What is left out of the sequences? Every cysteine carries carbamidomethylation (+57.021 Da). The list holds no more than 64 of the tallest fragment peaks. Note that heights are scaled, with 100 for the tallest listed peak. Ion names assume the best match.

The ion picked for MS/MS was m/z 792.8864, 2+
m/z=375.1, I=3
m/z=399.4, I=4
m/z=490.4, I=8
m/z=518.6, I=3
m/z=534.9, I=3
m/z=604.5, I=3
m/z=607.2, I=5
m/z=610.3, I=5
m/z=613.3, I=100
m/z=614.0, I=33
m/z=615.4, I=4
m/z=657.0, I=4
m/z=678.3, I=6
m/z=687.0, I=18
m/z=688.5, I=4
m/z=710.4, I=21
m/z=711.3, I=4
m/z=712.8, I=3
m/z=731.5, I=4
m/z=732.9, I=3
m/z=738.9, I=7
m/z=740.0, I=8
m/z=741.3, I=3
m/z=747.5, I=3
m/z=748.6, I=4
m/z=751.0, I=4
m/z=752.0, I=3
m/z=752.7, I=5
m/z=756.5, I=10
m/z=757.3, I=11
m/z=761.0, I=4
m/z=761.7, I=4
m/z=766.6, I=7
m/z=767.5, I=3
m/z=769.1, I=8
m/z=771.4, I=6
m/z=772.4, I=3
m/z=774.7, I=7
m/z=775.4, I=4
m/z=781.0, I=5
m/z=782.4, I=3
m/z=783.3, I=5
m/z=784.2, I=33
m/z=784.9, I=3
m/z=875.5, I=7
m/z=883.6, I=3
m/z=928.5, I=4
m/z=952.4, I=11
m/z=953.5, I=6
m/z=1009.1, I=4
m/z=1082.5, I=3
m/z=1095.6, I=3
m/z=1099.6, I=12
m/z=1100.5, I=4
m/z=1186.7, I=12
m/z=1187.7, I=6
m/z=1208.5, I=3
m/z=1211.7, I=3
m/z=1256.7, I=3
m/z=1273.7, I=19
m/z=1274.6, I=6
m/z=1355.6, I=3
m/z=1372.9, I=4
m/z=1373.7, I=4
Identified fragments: 784.2 precursor-H2O^2; 710.4 y6; 1273.7 y11; 687.0 y12^2; 1099.6 y9; 1186.7 y10; 952.4 y8; 490.4 y4; 875.5 b8; 1187.7 y10 iso1; 953.5 y8 iso1; 1274.6 y11 iso1; 399.4 b4; 711.3 y6 iso1; 1100.5 y9 iso1; 615.4 b6-H2O; 1082.5 y9-NH3; 1256.7 y11-NH3; 747.5 b7; 1355.6 y12-NH3; 1095.6 b10
Putative peptide: IVVSSFNQGYDEAR
Confidence: 99%
Alternatives: none close
Formula: C69H105N19O24
Calculated monoisotopic mass: 1583.7580 Da
Share of listed intensity explained: 37%
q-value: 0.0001
From protein: ATP-dependent DNA helicase (pcrA, A0AAC9QUP8)
Residues: 317-330
Species: Eubacterium limosum
Measured neutral mass: 1583.758 Da
Order taken from the database: I1-V2, G9-Y10, D11-R14

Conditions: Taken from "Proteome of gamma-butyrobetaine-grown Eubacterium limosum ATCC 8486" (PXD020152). The sample was taken from Eubacterium limosum. Proteome of Eubacterium limosum grown on gamma-butyrobetaine to identify enzymes for its demethylation. Four biological replicate cultures were analyzed; comparison to lactate-grown cells comes from earlier datasets. Sample details: strain: ATCC 8486; genome: CP019962.1; material: cells; treatment: gamma-butyrobetaine as growth substrate; dose: 50 mM; medium: defined anaerobic low salt medium. Peptides were produced with trypsin as the protease. Spectra were acquired on Orbitrap Fusion. Fragment tolerance: 0.5 m/z.